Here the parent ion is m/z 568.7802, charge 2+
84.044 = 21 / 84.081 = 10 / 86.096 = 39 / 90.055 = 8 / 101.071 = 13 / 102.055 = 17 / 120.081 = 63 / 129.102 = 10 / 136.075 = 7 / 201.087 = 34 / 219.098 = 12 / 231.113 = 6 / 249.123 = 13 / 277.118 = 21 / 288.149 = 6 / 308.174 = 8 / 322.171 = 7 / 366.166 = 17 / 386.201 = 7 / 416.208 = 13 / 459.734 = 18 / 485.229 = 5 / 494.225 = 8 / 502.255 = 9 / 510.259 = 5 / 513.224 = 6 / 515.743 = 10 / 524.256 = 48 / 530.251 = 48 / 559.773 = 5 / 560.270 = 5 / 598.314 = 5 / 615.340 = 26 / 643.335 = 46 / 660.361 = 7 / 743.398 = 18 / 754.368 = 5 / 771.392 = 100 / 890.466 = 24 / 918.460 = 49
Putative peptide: RMQNIQFEA [0.99]
PTMs: none; Molecular formula: C48H77N15O15S; Precursor error: +1.2 ppm; Matched intensity: 92%; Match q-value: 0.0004; Organism: Homo sapiens; Order not fixed by the main ion series: R1-M2
Matched peaks:
- Imm-E-H2O, 84.044
- Imm-L/I, 86.096
- y1, 90.055
- Imm-Q, 101.071
- Imm-E, 102.055
- Imm-F, 120.081
- y2-H2O, 201.087
- y2, 219.098
- int(FE-CO), 249.123
- int(FE), 277.118
- b2, 288.149
- b5++, 322.171
- y3, 366.166
- b6++, 386.201
- b3, 416.208
- b7++, 459.734
- y4, 494.225
- a4, 502.255
- b4-NH3, 513.224
- b8-NH3++, 515.743
- b8++, 524.256
- b4, 530.251
- parent-H2O++, 559.773
- parent-NH3++, 560.270
- a5, 615.340
- b5, 643.335
- a6, 743.398
- b6-NH3, 754.368
- b6, 771.392
- a7, 890.466
- b7, 918.460

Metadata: Source organism: Homo sapiens. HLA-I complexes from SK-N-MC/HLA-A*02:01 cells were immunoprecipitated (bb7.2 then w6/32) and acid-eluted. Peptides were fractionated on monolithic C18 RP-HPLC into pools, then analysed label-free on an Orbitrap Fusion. Proteolytic digestion was not part of the sample preparation. Instrument and fragmentation method: Orbitrap Fusion, HCD.